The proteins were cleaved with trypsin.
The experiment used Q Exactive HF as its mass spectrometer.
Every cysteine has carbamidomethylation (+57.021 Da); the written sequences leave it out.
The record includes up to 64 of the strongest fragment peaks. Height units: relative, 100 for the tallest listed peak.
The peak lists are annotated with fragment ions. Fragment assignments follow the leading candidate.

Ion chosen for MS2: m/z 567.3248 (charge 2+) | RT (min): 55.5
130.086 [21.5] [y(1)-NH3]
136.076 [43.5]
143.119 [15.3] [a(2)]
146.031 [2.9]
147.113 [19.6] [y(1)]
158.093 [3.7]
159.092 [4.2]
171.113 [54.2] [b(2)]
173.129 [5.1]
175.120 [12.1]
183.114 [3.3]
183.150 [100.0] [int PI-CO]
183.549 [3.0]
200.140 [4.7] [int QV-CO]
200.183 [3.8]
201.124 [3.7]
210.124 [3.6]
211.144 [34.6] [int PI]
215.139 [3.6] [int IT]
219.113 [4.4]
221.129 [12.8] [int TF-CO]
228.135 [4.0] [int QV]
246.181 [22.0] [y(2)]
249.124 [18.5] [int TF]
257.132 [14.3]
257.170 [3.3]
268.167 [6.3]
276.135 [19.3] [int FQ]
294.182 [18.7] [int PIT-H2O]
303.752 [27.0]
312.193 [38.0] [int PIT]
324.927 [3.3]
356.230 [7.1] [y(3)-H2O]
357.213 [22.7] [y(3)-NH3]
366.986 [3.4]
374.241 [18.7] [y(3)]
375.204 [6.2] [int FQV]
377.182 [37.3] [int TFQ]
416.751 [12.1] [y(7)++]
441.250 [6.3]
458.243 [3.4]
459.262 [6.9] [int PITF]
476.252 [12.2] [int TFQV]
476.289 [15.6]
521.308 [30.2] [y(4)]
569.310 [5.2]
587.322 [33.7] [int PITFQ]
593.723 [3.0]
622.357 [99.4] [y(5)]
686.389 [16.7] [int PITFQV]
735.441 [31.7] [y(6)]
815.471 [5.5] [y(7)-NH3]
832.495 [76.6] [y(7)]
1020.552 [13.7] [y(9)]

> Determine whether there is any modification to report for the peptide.
No modifications to list.

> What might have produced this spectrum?
#1 IGMPITFQVK, 99%